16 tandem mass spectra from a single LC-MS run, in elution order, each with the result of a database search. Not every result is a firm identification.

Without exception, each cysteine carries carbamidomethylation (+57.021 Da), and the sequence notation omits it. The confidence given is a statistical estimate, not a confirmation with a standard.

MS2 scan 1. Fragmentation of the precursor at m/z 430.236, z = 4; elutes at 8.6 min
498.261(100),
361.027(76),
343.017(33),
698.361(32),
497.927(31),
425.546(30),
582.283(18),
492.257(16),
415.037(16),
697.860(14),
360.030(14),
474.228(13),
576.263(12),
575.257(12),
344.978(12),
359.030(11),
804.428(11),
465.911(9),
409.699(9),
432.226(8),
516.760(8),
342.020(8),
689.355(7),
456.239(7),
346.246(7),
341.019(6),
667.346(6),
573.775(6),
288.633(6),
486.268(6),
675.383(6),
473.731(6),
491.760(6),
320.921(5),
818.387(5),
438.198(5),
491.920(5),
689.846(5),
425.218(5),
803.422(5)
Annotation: y3 = 346.246, y7 = 803.422
Proposed peptides:
- VKPPQDHIEQAEAKK - uncertain, 60%

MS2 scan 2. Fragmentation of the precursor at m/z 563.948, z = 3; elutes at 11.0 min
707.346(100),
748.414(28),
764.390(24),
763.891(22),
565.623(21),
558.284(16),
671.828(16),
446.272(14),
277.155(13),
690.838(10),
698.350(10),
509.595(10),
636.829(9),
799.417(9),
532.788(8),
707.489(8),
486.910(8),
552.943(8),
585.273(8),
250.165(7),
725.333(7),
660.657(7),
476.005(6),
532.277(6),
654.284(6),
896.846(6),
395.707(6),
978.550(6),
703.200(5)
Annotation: y14²⁺ = 707.346, y15²⁺ 13C = 764.390, y15²⁺ = 763.891, y13²⁺ = 671.828, y4 = 446.272, b2 = 277.155, y15³⁺ = 509.595
Proposed peptides:
- YLAGERDGASSHSLAR - probable, 90%
Theoretical neutral mass: 1688.8230 Da | Share of listed intensity explained: 49% | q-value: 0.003 | Species: Myxococcus xanthus

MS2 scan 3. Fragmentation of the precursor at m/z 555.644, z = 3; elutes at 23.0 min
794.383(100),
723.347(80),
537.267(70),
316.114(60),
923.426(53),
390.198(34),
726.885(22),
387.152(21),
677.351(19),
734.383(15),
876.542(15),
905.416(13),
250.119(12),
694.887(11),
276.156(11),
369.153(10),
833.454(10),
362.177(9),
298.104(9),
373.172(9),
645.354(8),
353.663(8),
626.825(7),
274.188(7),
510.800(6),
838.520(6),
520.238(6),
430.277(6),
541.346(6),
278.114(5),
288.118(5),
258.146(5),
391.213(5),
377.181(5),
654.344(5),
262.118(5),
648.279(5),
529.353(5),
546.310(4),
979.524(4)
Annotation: y13²⁺ = 726.885, y12²⁺ = 677.351, y8 = 876.542, y13-CH4SO²⁺ = 694.887, y12-CH4SO²⁺ = 645.354, y11²⁺ = 626.825, y4 = 430.277
Proposed peptides:
- LVVTNDM(+15.99)PHLVVVGR - probable, 90%
Theoretical neutral mass: 1663.9080 Da | Share of listed intensity explained: 13% | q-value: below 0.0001 | Species: Myxococcus xanthus

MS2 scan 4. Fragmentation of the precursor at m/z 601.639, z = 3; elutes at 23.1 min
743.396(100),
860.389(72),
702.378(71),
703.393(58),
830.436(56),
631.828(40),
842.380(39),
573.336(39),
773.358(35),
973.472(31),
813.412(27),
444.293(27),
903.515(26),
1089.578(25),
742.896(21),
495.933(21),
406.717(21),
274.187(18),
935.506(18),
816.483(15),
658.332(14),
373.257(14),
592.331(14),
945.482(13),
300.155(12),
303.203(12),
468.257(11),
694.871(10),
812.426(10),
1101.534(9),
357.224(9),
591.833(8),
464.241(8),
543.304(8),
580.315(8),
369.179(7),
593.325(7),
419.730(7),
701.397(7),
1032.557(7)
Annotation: b7 = 860.389, y6 = 702.378, y7 = 830.436, b7-H2O = 842.380, y5 = 573.336, b6 = 773.358, b8 = 973.472, y7-NH3 = 813.412, y4 = 444.293, y7-H2O²⁺ = 406.717, y2 = 274.187, b5 = 658.332, y3 = 373.257, a8 = 945.482, int(EAV) = 300.155, y7-H2O = 812.426, b9 = 1101.534, b3 = 357.224, b4 = 543.304
Proposed peptides:
- RVTWDDSLQEEAVVR - secure, 99%
Theoretical neutral mass: 1801.8959 Da | Share of listed intensity explained: 55% | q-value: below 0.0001 | Species: Myxococcus xanthus

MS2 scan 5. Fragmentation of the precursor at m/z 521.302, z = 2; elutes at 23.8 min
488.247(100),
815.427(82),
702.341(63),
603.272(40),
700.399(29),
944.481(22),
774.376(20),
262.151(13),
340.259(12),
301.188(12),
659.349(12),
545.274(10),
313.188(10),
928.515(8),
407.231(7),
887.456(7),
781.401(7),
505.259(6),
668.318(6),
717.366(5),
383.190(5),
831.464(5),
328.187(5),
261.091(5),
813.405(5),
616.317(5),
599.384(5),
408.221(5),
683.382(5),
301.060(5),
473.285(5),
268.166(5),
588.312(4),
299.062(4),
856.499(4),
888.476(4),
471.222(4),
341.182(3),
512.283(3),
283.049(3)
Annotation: y4 = 488.247, y7 = 815.427, y6 = 702.341, y5 = 603.272, y2 = 262.151, b3 = 340.259, y8 = 928.515, int(IVD) = 328.187, y7²⁺ = 408.221, y4-NH3 = 471.222
Proposed peptides:
- LLIVDPESR - secure, 99%
Theoretical neutral mass: 1040.5866 Da | Share of listed intensity explained: 59% | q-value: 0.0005 | Species: Myxococcus xanthus

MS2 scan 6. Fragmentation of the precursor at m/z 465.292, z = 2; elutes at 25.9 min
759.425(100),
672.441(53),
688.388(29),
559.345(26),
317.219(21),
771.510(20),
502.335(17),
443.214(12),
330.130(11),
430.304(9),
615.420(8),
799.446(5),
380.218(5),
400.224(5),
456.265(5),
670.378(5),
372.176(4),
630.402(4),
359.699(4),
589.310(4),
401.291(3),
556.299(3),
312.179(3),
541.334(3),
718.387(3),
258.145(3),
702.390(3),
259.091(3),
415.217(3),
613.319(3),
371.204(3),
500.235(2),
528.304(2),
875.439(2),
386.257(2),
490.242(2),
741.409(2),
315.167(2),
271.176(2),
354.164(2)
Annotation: y6 = 672.441, y7 = 771.510, y4 = 502.335, y5 = 615.420, y3 = 401.291, b3 = 258.145, y7²⁺ = 386.257, b4 = 315.167, y2-NH3 = 271.176
Proposed peptides:
- SAVGLTLIR - secure, 99%
Theoretical neutral mass: 928.5706 Da | Share of listed intensity explained: 28% | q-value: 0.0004 | Species: Myxococcus xanthus
Likely also present: GLAEEILGK/2 at m/z 465.27, with y3 = 317.219, y4 = 430.304, b5 = 500.235, y5 = 559.345, b6 = 613.319, y6 = 688.388, y7 = 759.425

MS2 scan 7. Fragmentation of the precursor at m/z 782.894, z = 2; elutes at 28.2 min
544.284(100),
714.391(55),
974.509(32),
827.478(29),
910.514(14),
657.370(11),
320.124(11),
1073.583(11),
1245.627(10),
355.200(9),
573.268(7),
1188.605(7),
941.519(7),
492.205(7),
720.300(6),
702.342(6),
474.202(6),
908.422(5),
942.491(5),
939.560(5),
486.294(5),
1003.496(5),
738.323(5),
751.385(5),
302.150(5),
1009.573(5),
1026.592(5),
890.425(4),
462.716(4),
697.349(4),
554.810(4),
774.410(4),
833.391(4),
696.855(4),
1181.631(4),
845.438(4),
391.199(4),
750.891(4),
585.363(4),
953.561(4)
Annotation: y6 = 544.284, y8 = 714.391, y10 = 974.509, y9 = 827.478, y10-CH4SO = 910.514, y7 = 657.370, int(FGD) = 320.124, y11 = 1073.583, y13 = 1245.627, int(GIPS) = 355.200, b6-H2O = 573.268, y12 = 1188.605, b5 = 492.205, b7-H2O = 720.300, b5-H2O = 474.202, b9 = 908.422, b10-H2O = 1003.496, b7 = 738.323, b3-H2O = 302.150, b8-H2O = 833.391, y14²⁺ = 696.855, y13-CH4SO = 1181.631, prec-CH4SO²⁺ = 750.891
Proposed peptides:
- ATFGDVM(+15.99)LGIPSGGAR - secure, 99%
Theoretical neutral mass: 1563.7715 Da | Share of listed intensity explained: 81% | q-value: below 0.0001

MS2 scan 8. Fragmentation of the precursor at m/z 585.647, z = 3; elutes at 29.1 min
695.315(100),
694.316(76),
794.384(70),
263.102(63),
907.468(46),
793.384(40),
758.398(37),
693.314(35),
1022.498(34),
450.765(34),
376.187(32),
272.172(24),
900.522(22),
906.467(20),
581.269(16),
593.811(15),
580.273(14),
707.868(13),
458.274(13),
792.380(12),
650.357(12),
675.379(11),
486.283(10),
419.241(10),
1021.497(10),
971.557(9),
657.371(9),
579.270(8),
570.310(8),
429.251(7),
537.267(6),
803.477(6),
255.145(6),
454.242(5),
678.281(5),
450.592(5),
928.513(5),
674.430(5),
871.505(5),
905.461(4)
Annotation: y4 = 458.274, y6 = 657.371, y8 = 871.505
Proposed peptides:
- IEAGEIEAALTAQPSVR - uncertain, 60%

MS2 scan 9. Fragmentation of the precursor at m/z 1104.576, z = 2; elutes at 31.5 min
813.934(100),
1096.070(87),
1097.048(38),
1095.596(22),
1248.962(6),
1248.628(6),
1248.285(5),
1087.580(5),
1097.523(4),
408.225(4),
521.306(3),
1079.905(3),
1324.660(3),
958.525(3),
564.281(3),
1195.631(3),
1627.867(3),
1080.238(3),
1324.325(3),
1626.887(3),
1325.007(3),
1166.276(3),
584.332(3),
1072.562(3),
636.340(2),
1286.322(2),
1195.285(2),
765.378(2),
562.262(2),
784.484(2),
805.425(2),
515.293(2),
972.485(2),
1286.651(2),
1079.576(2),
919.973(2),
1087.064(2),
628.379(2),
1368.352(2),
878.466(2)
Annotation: y14²⁺ = 813.934, prec-NH3²⁺ = 1096.070, b5-H2O = 564.281, y7 = 784.484, y14-NH3²⁺ = 805.425, y5 = 515.293, y16²⁺ = 919.973, y6 = 628.379
Proposed peptides:
- QLQPDPWETLSERLPVGSR - probable, 90%
Theoretical neutral mass: 2207.1335 Da | Share of listed intensity explained: 57% | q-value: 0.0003 | Species: Myxococcus xanthus

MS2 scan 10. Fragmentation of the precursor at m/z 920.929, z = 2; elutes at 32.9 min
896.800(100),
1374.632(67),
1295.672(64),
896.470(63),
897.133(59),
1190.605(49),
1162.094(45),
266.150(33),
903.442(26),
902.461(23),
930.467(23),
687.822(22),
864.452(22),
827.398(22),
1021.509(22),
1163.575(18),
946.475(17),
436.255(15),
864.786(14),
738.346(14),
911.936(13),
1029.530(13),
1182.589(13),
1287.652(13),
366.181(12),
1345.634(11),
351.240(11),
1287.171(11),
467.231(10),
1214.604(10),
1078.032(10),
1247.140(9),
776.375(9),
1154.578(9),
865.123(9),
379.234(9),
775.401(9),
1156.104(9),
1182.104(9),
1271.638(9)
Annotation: y12 = 1374.632, y12²⁺ = 687.822, y8 = 946.475, y13²⁺ = 738.346, prec-H2O²⁺ = 911.936, b3 = 366.181, b4 = 467.231, y6 = 776.375
Proposed peptides:
- FAFTPDTDGLEMLNNR - probable, 90%
Theoretical neutral mass: 1839.8461 Da | Share of listed intensity explained: 18% | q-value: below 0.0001 | Species: Myxococcus xanthus

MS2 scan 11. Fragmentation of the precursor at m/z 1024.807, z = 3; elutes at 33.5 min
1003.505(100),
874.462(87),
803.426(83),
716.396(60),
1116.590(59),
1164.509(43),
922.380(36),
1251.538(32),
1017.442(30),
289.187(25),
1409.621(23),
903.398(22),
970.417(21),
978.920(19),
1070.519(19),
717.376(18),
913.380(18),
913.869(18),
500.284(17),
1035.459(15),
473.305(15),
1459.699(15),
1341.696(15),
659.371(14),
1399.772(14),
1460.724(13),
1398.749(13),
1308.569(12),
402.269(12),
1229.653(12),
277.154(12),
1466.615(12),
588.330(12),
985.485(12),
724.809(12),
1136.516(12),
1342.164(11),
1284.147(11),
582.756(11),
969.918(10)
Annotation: y11 = 1003.505, y10 = 874.462, y9 = 803.426, y8 = 716.396, y12 = 1116.590, b10 = 1164.509, b17²⁺ = 922.380, b11 = 1251.538, b9 = 1017.442, y3 = 289.187, b13 = 1409.621, b8 = 903.398, b18-NH3²⁺ = 970.417, b18²⁺ = 978.920, b17-H2O²⁺ = 913.380, b17-NH3²⁺ = 913.869, b4 = 500.284, b19²⁺ = 1035.459, y5 = 473.305, y7 = 659.371, b12 = 1308.569, y4 = 402.269, y13 = 1229.653, b14 = 1466.615, y6 = 588.330, y11-H2O = 985.485, b14-H2O²⁺ = 724.809, a10 = 1136.516, b10²⁺ = 582.756, b18-H2O²⁺ = 969.918
Proposed peptides:
- RITEGCGENFSGTGFDDLLEASGADALAAK - probable, 90%
Theoretical neutral mass: 3071.4142 Da | Share of listed intensity explained: 86% | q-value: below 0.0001 | Species: Myxococcus xanthus

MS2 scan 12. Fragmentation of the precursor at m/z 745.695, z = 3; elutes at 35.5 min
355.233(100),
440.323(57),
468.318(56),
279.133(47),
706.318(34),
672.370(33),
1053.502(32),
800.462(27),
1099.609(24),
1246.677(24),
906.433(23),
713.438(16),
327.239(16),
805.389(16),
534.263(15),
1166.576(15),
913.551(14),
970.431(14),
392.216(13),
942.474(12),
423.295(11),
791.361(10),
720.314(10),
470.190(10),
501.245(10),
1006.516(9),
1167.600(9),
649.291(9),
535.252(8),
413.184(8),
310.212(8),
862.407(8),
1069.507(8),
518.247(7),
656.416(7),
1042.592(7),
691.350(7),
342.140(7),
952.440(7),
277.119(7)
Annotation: y6 = 706.318, y9 = 1053.502, y8 = 906.433, y7 = 805.389, y4 = 534.263, y10 = 1166.576, b9 = 970.431, int(PDEQ) = 470.190, b5 = 501.245, y5 = 649.291, b4-NH3 = 413.184, b10 = 1069.507, y9-H2O²⁺ = 518.247
Proposed peptides:
- QMVAAPDEQVLFTVGDMEVR - probable, 90%
Theoretical neutral mass: 2234.0711 Da | Share of listed intensity explained: 27% | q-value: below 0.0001 | Species: Myxococcus xanthus

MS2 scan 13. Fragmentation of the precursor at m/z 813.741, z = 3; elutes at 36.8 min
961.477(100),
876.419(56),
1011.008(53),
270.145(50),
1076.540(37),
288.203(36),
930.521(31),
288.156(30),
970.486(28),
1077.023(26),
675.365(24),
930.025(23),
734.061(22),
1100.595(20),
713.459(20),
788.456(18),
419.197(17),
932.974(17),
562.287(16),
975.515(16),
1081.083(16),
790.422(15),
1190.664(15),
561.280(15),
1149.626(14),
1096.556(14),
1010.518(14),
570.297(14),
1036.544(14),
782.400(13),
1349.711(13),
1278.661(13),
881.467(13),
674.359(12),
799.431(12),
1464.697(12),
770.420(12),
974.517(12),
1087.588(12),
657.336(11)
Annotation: y17²⁺ = 961.477, y15²⁺ = 876.419, y18²⁺ = 1011.008, b3-H2O = 270.145, y19²⁺ = 1076.540, y2 = 288.203, b3 = 288.156, y11²⁺ = 675.365, b4 = 419.197, y16²⁺ = 932.974, y9 = 1149.626, y8 = 1036.544, y11 = 1349.711, y10 = 1278.661
Proposed peptides:
- TSVMVGLGETDAELEQTFKDLR - probable, 90%
Theoretical neutral mass: 2438.1999 Da | Share of listed intensity explained: 52% | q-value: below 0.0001 | Species: Myxococcus xanthus

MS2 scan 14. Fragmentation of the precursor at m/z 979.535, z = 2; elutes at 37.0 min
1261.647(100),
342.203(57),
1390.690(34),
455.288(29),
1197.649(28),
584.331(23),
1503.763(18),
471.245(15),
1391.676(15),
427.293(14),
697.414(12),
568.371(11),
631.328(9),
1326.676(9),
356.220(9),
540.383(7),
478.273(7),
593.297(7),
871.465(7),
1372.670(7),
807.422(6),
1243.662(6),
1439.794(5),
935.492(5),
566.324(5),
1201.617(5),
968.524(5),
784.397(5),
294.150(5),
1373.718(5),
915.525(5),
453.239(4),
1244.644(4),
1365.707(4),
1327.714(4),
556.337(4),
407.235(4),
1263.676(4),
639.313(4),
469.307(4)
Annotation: y11 = 1261.647, b3 = 342.203, y12 = 1390.690, b4 = 455.288, y11-CH4SO = 1197.649, y13 = 1503.763, int(DILE) = 471.245, a4 = 427.293, b6 = 697.414, b5 = 568.371, y11²⁺ = 631.328, int(ILE) = 356.220, y4 = 478.273, y5 = 593.297, y12-H2O = 1372.670, y7 = 807.422, y8 = 935.492, y2 = 294.150, y3 = 407.235
Proposed peptides:
- LLDILEPTQQTLDALM(+15.99)K - probable, 90%
Theoretical neutral mass: 1957.0442 Da | Share of listed intensity explained: 74% | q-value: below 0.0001 | Species: Myxococcus xanthus

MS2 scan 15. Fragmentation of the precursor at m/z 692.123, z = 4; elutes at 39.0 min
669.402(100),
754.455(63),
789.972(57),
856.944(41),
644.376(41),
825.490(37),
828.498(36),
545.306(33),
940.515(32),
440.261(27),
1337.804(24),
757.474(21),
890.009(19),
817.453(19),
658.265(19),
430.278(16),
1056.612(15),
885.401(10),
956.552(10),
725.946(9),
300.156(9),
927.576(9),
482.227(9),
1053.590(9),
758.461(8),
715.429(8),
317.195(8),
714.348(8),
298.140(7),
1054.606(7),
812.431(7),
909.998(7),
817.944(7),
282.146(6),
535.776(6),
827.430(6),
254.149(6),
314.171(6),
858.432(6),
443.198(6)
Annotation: y17²⁺ = 856.944, y6 = 644.376, y8 = 828.498, y5 = 545.306, b9 = 940.515, y4 = 430.278, y9 = 956.552, int(DLA) = 300.156, b10 = 1053.590, y3 = 317.195, int(PAE) = 298.140
Proposed peptides:
- LITDLQAQGIPAEGSTDVQALVDLAAR - probable, 90%
Theoretical neutral mass: 2764.4607 Da | Share of listed intensity explained: 31% | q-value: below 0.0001 | Species: Myxococcus xanthus

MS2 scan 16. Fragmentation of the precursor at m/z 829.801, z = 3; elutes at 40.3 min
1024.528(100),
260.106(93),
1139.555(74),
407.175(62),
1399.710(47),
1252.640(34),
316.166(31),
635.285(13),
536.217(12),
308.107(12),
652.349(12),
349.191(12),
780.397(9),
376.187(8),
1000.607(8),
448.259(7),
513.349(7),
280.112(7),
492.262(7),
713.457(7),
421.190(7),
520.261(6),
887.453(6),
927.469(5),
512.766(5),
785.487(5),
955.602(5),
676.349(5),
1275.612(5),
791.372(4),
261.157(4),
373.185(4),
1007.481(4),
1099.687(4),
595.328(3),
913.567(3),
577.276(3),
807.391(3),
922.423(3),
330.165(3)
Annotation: y10 = 1000.607, y5 = 513.349, y7 = 713.457, b9 = 887.453, b13 = 1275.612, y11 = 1099.687, y9 = 913.567
Proposed peptides:
- VTLSDGSVQPYAGLVSSISLPGLVK - probable, 90%
Theoretical neutral mass: 2486.3632 Da | Share of listed intensity explained: 6% | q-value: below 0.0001 | Species: Myxococcus xanthus
Likely also present: VCFIDPFQGFVMAK/2 at m/z 829.91, with b2 = 260.106, y3 = 349.191, b3 = 407.175, y4 = 448.259, b4 = 520.261, y5 = 595.328, b5 = 635.285, y6 = 652.349, y9 = 1024.528, y10 = 1139.555, y11 = 1252.640, y12 = 1399.710

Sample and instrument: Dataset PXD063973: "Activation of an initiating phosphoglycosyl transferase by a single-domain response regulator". The specimen is from Myxococcus xanthus DK 1622. Conditions of this sample: strain: DK1622 background; material: cells. Proteins were cut into peptides with trypsin. Recorded with HCD fragmentation (instrument: Orbitrap Exploris 480).